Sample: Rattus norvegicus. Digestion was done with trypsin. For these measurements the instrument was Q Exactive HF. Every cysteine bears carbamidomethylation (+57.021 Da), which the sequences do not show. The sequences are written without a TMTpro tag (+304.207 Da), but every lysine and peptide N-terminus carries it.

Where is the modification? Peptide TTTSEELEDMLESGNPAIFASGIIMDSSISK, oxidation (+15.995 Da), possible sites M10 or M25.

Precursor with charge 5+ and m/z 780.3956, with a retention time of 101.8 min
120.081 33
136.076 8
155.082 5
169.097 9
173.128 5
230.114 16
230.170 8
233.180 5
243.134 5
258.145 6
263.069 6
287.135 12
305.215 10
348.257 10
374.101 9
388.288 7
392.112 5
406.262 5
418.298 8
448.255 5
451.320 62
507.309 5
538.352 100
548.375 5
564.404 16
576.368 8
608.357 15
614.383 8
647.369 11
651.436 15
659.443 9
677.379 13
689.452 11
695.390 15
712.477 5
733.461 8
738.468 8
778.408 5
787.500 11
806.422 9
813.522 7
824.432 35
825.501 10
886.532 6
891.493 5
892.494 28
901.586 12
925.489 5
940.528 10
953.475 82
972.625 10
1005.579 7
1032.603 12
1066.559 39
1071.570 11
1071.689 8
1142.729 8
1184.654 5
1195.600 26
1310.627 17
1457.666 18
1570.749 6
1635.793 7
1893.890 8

On the basis of y7 at 1071.570, b10 at 1457.666 and b11 at 1570.749, the site that fits is M10, not M25. Site = M10; peptide = TTTSEELEDM(ox)LESGNPAIFASGIIMDSSISK.

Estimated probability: 0.99
Identified fragments: {"y2": 538.352, "b6": 953.475, "y1": 451.320, "b7": 1066.559, "b5": 824.432, "immonium F": 120.081, "b8": 1195.600, "b10": 1457.666, "b9": 1310.627, "b4": 695.390, "b3": 608.357, "y3": 651.436, "b4-H2O": 677.379, "y7": 1071.570, "y6": 940.528, "tag ion": 305.215, "y5": 825.501, "internal EDM(ox)-H2O": 374.101, "b5-H2O": 806.422, "internal PA": 169.097, "b15-CH4SO": 1893.890, "y4": 738.468, "b12-CH4SO": 1635.793, "internal DM(ox)": 263.069, "internal SGI": 258.145, "b11": 1570.749, "internal EL": 243.134, "b2": 507.309, "y8": 1184.654, "b1": 406.262, "internal EDM(ox)": 392.112}